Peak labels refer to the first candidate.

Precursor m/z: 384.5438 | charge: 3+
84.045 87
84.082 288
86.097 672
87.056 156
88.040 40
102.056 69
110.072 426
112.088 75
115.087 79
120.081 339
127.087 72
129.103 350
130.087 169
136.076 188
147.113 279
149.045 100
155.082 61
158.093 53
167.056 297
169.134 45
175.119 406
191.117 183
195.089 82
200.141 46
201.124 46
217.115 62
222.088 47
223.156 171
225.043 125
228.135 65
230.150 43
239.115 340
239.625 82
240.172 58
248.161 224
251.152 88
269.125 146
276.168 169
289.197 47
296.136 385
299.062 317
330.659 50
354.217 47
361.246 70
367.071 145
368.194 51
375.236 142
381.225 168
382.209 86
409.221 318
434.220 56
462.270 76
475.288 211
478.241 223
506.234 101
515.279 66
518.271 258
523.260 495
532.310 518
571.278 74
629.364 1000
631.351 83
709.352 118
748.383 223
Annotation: {"147.113": "y1 +K", "248.161": "y2 +T", "361.246": "y3 +L", "475.288": "y4 +N", "532.310": "y5 +G", "629.364": "y6 +P", "239.115": "b2 +TH", "296.136": "b3 +G", "409.221": "b4 +L", "523.260": "b5 +N", "129.103": "y1-H2O", "130.087": "y1-NH3", "230.150": "y2-H2O", "515.279": "y5-NH3", "506.234": "b5-NH3", "330.659": "b7-NH3^2", "381.225": "a4", "127.087": "int PG-CO", "155.082": "int PG", "195.089": "int HG", "200.141": "int LN-CO", "228.135": "int LN", "269.125": "int NPG", "382.209": "int GLNP", "84.082": "immonium K-NH3", "86.097": "immonium L/I", "87.056": "immonium N", "110.072": "immonium H"}
Best hit: THGLNPGNLTK
Reliability: confident
Could also be: -
Modifications: none; Error: +0.1 ppm; Backbone bonds with an ion: 9 of 10; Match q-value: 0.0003; Residues whose order the peaks leave open: T1-H2

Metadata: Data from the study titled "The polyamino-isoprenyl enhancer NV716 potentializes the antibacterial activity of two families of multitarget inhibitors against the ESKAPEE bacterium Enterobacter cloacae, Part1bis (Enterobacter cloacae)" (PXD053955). The biological source of the sample is Enterobacter cloacae. Experimental condition: strain: ATCC 23355; material: cell lysate; extract: streptavidin enrichment of click-labelled proteins. The protease here was trypsin. Data acquired on Q Exactive Plus. Note that fragments of known charge are reported as if singly charged.